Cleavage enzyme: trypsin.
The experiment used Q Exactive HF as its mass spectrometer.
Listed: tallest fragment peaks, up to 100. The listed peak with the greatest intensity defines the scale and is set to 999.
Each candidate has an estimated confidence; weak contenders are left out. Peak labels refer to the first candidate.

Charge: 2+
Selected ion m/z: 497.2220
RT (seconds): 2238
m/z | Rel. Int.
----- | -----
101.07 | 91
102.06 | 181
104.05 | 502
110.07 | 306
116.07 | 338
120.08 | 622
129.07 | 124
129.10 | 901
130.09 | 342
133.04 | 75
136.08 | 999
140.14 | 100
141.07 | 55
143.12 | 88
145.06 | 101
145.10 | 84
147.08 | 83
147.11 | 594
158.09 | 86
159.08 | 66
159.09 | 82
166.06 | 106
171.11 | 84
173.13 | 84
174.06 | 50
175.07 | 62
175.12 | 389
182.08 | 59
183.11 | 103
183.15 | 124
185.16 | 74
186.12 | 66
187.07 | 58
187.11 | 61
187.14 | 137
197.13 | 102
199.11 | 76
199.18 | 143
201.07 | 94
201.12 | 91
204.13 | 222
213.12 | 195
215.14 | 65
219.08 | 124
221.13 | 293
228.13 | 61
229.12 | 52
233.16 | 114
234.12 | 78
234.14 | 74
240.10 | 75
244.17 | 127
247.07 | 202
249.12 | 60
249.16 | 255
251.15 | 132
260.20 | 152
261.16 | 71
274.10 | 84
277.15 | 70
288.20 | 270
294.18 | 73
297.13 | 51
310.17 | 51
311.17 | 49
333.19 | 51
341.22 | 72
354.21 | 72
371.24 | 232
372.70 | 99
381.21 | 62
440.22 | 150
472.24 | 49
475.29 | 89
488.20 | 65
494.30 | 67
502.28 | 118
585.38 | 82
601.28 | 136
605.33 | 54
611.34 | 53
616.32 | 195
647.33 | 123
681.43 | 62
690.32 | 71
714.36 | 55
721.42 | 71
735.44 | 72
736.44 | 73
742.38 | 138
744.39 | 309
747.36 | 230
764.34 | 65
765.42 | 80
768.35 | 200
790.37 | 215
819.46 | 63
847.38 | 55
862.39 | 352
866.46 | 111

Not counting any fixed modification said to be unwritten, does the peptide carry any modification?
Modifications to report: none.

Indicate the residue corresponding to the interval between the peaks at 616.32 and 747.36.
The interval measures 131.04 and matches methionine (M), residue mass 131.04.

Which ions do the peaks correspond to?
- y1 +R, 175.12
- y3 +PV, 371.24
- y4 +M, 502.28
- y5 +N, 616.32
- y6 +M, 747.36
- y7 +D, 862.39
- b2 +MD, 247.07
- y1-NH3, 158.09
- y3-NH3, 354.21
- a2, 219.08
- imm(M), 104.05

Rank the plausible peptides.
{"MDMNMPVR": "confident, 99%"}

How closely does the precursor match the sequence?
Expected m/z 497.2194; deviation +5.3 ppm.

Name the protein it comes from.
Heme-binding protein 1 (LOC116293997, A0A6P8HXH4, Actinia tenebrosa), residues 82 to 89.